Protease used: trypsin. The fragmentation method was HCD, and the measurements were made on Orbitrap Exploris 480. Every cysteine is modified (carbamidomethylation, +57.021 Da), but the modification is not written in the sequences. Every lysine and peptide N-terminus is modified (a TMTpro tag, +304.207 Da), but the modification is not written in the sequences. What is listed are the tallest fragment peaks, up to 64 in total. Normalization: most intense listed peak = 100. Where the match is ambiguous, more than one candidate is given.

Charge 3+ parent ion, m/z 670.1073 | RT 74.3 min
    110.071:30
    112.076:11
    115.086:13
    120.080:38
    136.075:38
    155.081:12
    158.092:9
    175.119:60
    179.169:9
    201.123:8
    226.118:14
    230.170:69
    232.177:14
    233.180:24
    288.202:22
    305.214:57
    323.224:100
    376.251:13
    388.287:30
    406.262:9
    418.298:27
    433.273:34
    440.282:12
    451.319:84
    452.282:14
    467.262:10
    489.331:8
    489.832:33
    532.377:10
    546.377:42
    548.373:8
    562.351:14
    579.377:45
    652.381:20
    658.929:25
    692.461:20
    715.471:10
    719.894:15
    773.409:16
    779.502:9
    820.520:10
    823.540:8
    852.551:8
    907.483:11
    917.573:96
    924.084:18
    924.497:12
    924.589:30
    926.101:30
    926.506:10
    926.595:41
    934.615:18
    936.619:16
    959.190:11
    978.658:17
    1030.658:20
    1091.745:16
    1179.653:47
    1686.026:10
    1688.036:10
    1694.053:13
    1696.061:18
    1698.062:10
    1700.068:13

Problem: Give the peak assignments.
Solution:
mz,ion
451.32,y1 +K
579.38,y2 +Q
692.46,y3 +I
820.52,y4 +Q
917.57,y5 +P
1030.66,y6 +L
433.27,b1 +Q
978.66,b3 +LK
489.83,b3++
1091.75,b4 +L
546.38,b4++
658.93,b6++ +PQ
715.47,b7++ +I
779.50,b8++ +Q
562.35,y2-NH3
467.26,int PQIQ
305.21,tag ion

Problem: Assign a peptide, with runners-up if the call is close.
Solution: QLKLPQIQK
How sure: confident, 99%

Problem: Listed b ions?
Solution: b1, b3, b4, b6, b7 and b8.

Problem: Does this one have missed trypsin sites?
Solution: The peptide has 1, after K3.